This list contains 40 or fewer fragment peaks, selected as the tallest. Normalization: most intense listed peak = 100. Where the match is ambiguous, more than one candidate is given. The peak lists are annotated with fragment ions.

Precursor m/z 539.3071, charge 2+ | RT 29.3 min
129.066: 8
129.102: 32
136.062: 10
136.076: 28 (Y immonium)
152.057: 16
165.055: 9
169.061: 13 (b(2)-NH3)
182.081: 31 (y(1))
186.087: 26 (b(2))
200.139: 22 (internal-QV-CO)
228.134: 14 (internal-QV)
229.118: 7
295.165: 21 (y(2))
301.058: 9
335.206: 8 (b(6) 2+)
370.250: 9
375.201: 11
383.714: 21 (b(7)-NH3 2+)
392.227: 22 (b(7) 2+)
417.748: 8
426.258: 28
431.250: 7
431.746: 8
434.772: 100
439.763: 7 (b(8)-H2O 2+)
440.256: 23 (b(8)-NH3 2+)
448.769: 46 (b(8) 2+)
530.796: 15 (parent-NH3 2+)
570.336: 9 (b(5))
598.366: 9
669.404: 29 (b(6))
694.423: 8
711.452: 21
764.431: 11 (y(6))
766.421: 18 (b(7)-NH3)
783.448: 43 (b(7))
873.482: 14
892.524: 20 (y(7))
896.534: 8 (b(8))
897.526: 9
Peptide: GQKKQVNIY (near certain, 99%)
Mods: none; Theoretical neutral mass: 1076.5978 Da; Precursor error: +1.7 ppm; Intensity explained: 57%; Bonds covered: 6 of 8; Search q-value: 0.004; Residues whose order the peaks leave open: G1-Q2, K4-Q5

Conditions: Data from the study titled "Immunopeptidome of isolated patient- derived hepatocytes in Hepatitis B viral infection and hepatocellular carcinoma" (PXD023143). The sample was sourced from Homo sapiens. Measurement was carried out with no protease digestion. MS instrument: Orbitrap Fusion Lumos | fragmentation: HCD.